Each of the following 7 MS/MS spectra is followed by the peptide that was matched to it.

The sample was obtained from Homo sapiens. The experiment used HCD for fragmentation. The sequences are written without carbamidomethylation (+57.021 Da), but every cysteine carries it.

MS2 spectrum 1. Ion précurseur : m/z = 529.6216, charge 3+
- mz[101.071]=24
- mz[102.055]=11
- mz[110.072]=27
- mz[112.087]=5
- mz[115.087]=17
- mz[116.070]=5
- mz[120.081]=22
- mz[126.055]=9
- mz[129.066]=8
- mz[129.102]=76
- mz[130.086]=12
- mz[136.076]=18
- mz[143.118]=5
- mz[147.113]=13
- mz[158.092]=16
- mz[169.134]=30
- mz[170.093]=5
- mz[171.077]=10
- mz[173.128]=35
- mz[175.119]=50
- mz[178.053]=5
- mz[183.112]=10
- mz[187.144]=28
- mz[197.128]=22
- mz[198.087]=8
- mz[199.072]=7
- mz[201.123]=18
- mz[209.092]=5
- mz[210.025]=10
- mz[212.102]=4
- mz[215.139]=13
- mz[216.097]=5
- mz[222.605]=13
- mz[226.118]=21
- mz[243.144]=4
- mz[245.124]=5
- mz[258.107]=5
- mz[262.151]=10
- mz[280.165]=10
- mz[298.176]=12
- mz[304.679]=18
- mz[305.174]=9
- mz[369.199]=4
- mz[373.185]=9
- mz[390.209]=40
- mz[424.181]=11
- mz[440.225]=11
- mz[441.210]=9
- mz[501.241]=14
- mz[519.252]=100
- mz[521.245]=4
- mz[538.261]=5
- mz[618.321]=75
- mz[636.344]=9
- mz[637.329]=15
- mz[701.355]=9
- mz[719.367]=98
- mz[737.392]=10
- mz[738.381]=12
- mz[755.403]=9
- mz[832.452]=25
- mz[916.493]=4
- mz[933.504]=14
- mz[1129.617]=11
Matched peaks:
m/z 175.119: y1 +R
m/z 262.151: y2 +S
m/z 390.209: y3 +Q
m/z 519.252: y4 +E
m/z 618.321: y5 +V
m/z 719.367: y6 +T
m/z 832.452: y7 +L
m/z 933.504: y8 +T
m/z 1129.617: y10 +PV
m/z 216.097: b2 +QS
m/z 755.403: b7
m/z 158.092: y1-NH3
m/z 245.124: y2-NH3
m/z 373.185: y3-NH3
m/z 501.241: y4-H2O
m/z 701.355: y6-H2O
m/z 198.087: b2-H2O
m/z 199.072: b2-NH3
m/z 440.225: b4-H2O
m/z 441.210: b4-NH3
m/z 538.261: b5-NH3
m/z 636.344: b6-H2O
m/z 637.329: b6-NH3
m/z 737.392: b7-H2O
m/z 738.381: b7-NH3
m/z 369.199: b7-H2O 2+
m/z 101.071: a1
m/z 169.134: int(PV-CO)
m/z 173.128: int(VT-CO)
m/z 183.112: int(VT-H2O)
m/z 187.144: int(TL-CO)
m/z 197.128: int(PV)
m/z 201.123: int(VT)
m/z 215.139: int(TL)
m/z 243.144: int(NK)
m/z 258.107: int(EQ)
m/z 280.165: int(PVT-H2O)
m/z 298.176: int(PVT)
m/z 102.055: imm(E)
m/z 112.087: imm(R-NH3)
Best match: QSNKPVTLTVEQSR
Posterior probability: 99%
Formula: C66H115N21O24

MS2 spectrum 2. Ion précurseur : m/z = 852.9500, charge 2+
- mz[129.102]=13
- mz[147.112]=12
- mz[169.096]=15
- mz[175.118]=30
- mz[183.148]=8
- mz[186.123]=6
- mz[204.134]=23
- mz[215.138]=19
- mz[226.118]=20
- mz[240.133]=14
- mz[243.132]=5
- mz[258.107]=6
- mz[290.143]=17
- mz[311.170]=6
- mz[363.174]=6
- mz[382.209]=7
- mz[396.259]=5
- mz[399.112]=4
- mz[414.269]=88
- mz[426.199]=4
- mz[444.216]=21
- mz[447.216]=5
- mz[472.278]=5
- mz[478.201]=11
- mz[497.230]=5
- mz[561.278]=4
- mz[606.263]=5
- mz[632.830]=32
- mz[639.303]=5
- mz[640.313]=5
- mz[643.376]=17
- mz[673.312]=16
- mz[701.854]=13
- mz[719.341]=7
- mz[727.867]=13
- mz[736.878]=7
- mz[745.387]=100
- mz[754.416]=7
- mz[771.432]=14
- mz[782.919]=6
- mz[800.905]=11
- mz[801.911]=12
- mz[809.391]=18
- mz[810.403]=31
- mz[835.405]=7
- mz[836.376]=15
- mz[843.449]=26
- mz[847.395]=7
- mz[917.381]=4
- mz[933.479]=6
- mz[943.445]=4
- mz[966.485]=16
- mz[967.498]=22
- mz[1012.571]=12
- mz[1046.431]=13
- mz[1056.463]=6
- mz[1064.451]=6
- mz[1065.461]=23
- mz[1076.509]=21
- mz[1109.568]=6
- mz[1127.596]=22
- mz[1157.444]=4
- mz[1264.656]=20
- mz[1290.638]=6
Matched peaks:
m/z 147.112: y1 +K
m/z 204.134: y2 +G
m/z 414.269: y4 +PL
m/z 643.376: y6 +TQ
m/z 771.432: y7 +Q
m/z 1012.571: y9 +QI
m/z 1127.596: y10 +D
m/z 1264.656: y11 +H
m/z 632.830: y11 2+
m/z 745.387: y13 2+ +PQ
m/z 215.138: b2 +LT
m/z 933.479: b8
m/z 1290.638: b11 +QTQ
m/z 129.102: y1-H2O
m/z 186.123: y2-H2O
m/z 396.259: y4-H2O
m/z 754.416: y7-NH3
m/z 736.878: y13-NH3 2+
m/z 843.449: precursor-H2O 2+
m/z 226.118: int(PQ)
m/z 363.174: int(PQH)
m/z 478.201: int(PQHD)
m/z 606.263: int(PQHDQ)
m/z 719.341: int(PQHDQI)
Best match: LTPQHDQIQTQPLGK picked at isotope +1
Posterior probability: 90%
Formula: C74H122N22O24

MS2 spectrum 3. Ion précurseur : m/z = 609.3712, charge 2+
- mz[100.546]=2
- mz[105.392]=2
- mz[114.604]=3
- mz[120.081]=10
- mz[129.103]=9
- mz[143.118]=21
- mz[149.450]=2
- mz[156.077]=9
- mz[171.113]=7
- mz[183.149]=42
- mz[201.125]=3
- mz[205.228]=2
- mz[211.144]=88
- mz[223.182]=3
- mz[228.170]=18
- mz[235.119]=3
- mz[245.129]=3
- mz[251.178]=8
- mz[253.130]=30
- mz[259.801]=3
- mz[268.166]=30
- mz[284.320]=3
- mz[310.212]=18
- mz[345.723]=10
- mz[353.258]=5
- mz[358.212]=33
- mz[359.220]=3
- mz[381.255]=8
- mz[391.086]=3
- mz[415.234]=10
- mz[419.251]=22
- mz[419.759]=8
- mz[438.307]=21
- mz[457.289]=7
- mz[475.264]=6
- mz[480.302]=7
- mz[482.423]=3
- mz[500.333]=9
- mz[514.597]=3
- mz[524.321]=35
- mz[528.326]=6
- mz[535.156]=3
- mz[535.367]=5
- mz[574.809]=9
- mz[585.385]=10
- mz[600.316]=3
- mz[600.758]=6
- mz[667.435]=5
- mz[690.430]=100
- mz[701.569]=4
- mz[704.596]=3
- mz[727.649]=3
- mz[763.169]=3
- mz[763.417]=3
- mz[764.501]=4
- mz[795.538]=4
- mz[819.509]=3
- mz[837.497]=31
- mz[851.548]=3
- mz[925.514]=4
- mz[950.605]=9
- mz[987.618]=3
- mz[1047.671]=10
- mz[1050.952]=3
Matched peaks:
m/z 156.077: y1 +H
m/z 253.130: y2 +P
m/z 480.302: y4 +VK
m/z 690.430: y6 +PL
m/z 345.723: y6 2+
m/z 837.497: y7 +F
m/z 419.251: y7 2+
m/z 524.321: y9 2+ +PL
m/z 171.113: b2 +GL
m/z 268.166: b3 +P
m/z 381.255: b4 +L
m/z 528.326: b5 +F
m/z 235.119: y2-H2O
m/z 819.509: b8-H2O
m/z 143.118: a2
m/z 353.258: a4
m/z 183.149: int(LP-CO)
m/z 211.144: int(LP)
m/z 228.170: int(VK)
m/z 245.129: int(FP)
m/z 310.212: int(PLV)
m/z 358.212: int(PLF)
m/z 438.307: int(PLVK)
m/z 120.081: imm(F)
Best match: GLPLFPLVKPH
Posterior probability: 99%
Formula: C61H96N14O12

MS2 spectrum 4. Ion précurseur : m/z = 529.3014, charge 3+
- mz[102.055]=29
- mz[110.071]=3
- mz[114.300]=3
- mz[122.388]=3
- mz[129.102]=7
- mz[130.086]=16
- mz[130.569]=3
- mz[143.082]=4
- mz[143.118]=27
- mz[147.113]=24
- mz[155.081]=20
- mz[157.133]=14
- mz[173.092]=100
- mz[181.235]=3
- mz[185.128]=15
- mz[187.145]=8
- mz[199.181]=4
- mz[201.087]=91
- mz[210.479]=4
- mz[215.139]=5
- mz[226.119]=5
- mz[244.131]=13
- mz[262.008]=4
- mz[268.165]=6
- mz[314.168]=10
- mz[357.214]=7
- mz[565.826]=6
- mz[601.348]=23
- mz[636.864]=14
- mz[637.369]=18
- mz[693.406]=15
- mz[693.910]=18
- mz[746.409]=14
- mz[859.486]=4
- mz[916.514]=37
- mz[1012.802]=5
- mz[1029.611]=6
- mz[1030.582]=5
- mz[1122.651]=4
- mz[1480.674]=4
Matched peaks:
m/z 147.113: y1 +K
m/z 746.409: y6
m/z 859.486: y7 +L
m/z 916.514: y8 +G
m/z 1029.611: y9 +L
m/z 565.826: y10 2+ +T
m/z 601.348: y11 2+ +A
m/z 636.864: y12 2+ +A
m/z 693.406: y13 2+ +L
m/z 201.087: b2 +AE
m/z 314.168: b3 +L
m/z 129.102: y1-H2O
m/z 130.086: y1-NH3
m/z 357.214: y3-NH3
m/z 173.092: a2
m/z 143.082: int(AA)
m/z 157.133: int(LA-CO)
m/z 185.128: int(LA)
m/z 187.145: int(TL-CO)
m/z 215.139: int(TL)
m/z 102.055: imm(E)
m/z 637.369: y12 2+ iso1
m/z 693.910: y13 2+ iso1
Best match: AELAATLGLSERQVK
Posterior probability: 99%
Formula: C68H120N20O23

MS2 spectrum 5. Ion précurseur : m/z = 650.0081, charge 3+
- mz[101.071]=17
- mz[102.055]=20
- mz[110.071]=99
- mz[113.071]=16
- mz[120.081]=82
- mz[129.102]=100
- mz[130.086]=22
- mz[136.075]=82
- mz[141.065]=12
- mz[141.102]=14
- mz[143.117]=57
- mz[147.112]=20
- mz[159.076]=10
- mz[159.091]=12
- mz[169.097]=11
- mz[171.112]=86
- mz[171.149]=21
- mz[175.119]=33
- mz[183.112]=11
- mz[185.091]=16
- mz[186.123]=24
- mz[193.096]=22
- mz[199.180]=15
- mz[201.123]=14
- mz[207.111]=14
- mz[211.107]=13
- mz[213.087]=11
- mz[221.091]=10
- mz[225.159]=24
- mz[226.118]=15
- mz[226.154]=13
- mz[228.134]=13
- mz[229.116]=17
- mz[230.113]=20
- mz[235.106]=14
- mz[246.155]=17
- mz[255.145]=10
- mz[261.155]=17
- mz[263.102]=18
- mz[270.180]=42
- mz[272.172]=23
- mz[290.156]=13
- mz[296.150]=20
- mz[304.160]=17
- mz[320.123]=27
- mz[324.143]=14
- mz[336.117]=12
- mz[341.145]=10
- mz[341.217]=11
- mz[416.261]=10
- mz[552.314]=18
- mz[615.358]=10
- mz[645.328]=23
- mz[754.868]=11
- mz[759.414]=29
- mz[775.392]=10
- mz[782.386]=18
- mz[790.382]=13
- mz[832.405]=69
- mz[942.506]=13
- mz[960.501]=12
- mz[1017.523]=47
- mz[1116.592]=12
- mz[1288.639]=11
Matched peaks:
m/z 416.261: y4
m/z 615.358: y6 +AQ
m/z 775.392: y7 +C
m/z 960.501: y9 +KG
m/z 1017.523: y10 +G
m/z 1288.639: y13 +GDV
m/z 754.868: y15 2+ +GY
m/z 790.382: y16 2+ +A
m/z 171.112: b2 +VA
m/z 270.180: b3 +V
m/z 1116.592: b12
m/z 143.117: a2
m/z 228.134: int(VAG)
m/z 336.117: int(YGD)
m/z 341.217: int(AVVA)
m/z 101.071: imm(Q)
m/z 136.075: imm(Y)
Best match: VAVVAGYGDVGKGCAQALRG
Posterior probability: 99%
Formula: C83H138N26O26S

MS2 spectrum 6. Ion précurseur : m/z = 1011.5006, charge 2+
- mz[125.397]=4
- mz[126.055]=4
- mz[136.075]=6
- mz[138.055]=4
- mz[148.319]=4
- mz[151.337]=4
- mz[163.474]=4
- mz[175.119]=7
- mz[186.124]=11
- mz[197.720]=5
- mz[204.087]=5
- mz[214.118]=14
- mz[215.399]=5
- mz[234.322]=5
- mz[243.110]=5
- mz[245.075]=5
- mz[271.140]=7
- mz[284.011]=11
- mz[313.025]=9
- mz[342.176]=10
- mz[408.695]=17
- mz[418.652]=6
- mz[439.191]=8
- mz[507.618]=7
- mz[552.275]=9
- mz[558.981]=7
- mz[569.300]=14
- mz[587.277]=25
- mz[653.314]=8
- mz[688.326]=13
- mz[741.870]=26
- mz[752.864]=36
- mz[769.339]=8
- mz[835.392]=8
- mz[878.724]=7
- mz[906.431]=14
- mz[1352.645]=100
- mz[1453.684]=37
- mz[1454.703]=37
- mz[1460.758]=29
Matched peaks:
m/z 175.119: y1 +R
m/z 587.277: y5
m/z 688.326: y6 +T
m/z 835.392: y7 +F
m/z 906.431: y8 +A
m/z 1352.645: y12
m/z 1453.684: y13 +T
m/z 136.075: imm(Y)
Best match: QGNRITPSYVAFTPEGER
Posterior probability: 90%
Formula: C88H136N26O29

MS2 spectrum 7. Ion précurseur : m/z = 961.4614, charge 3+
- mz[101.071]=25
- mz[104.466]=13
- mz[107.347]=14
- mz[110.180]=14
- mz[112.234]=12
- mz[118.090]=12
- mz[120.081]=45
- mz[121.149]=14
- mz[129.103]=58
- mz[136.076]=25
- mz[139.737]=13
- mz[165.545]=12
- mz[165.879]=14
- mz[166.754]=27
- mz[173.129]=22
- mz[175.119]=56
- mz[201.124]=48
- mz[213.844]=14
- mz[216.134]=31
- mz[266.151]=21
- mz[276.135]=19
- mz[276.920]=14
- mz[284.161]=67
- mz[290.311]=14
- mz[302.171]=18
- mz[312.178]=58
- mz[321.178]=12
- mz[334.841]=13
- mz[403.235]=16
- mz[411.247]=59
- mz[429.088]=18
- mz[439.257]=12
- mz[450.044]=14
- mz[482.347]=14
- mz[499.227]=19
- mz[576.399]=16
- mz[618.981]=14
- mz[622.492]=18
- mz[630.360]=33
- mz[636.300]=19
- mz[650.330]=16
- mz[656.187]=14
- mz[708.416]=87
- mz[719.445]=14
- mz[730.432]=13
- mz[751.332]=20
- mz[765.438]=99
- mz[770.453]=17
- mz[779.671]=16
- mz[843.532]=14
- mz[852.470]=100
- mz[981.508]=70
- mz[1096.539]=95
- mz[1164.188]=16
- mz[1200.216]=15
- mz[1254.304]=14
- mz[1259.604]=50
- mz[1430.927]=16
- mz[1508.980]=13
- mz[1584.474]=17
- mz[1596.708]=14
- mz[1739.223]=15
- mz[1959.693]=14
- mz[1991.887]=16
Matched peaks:
m/z 175.119: y1 +R
m/z 312.178: y2 +H
m/z 411.247: y3 +V
m/z 708.416: y6 +PSI
m/z 765.438: y7 +G
m/z 852.470: y8 +S
m/z 981.508: y9 +E
m/z 1096.539: y10 +D
m/z 1259.604: y11 +Y
m/z 201.124: b2 +LS
m/z 302.171: b3 +T
m/z 284.161: b3-H2O
m/z 173.129: a2
m/z 216.134: int(SK)
m/z 276.135: int(FQ)
m/z 101.071: imm(Q)
m/z 120.081: imm(F)
m/z 136.076: imm(Y)
Best match: LSTFQQM(+15.99)WISKQEYDESGPSIVHR
Posterior probability: 90%
Formula: C127H192N34O41S